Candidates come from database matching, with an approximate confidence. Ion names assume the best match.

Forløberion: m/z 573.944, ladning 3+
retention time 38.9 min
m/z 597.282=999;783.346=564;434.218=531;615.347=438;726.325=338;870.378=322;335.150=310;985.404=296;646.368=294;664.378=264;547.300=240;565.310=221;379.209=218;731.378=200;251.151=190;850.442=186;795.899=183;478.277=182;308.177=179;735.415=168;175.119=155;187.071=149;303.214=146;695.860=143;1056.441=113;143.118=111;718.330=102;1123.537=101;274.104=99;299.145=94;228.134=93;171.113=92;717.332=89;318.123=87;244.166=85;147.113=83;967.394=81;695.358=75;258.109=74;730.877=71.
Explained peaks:
mz,ion
143.118,int(VA-CO)
171.113,int(VA)
175.119,y_1
187.071,int(AD)
228.134,int(QV)
251.151,b_2
274.104,int(ADS)
299.145,y_4 2+
318.123,y_2-NH3
335.150,y_2
379.209,b_3
434.218,y_3
478.277,b_4
547.300,b_5-H2O
565.310,b_5
597.282,y_4
646.368,b_6-H2O
664.378,b_6
726.325,y_5
735.415,b_7
783.346,y_6
850.442,b_8
870.378,y_7
967.394,y_8-H2O
985.404,y_8
1056.441,y_9
1123.537,b_11
Candidate: LHQVSVADSGEYVC[Carbamidomethyl]R (confidence 99%)
Molecular formula: C72H114N22O25S | Intensity explained: 78% | Observed mass: 1718.810 Da | Order not fixed by the main ion series: L1-H2

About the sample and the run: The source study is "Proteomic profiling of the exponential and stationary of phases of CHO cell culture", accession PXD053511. organism=Cricetulus griseus. Sample conditions: strain: CHO-K1GS (non-antibody producing); material: cell pellet; medium: CD FortiCHO with 4 mM L-glutamine; treatment: cycloheximide before harvest; dose: 100 µg/ml for 5 min; time: 96 h (exponential phase). The proteins were cleaved with trypsin. Instrument: Orbitrap Eclipse, HCD.